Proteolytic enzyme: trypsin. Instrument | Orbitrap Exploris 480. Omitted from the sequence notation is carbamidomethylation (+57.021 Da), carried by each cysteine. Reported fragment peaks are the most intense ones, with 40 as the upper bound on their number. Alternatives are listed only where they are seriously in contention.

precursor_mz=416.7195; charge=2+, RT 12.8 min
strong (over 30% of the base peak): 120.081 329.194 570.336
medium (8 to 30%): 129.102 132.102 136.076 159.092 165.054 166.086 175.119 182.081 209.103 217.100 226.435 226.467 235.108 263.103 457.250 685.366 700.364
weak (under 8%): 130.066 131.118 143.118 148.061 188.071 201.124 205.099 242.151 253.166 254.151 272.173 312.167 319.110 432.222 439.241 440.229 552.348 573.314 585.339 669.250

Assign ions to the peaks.
Imm-F (120.081), y3 (329.194), y5 (570.336), y6 (685.366), b2 (263.103), y1 (175.119), a2 (235.108), y4 (457.250), y3-NH3 (312.167), y4-NH3 (440.229), y4-H2O (439.241), int LQ (242.151)

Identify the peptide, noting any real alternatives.
* FDLQPGR - 99%

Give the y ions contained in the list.
y1, y3, y4, y5 and y6.

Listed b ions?
b2.

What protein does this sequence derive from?
Laminin subunit gamma-3 (LAMC3, Q9Y6N6), residues 906 to 912.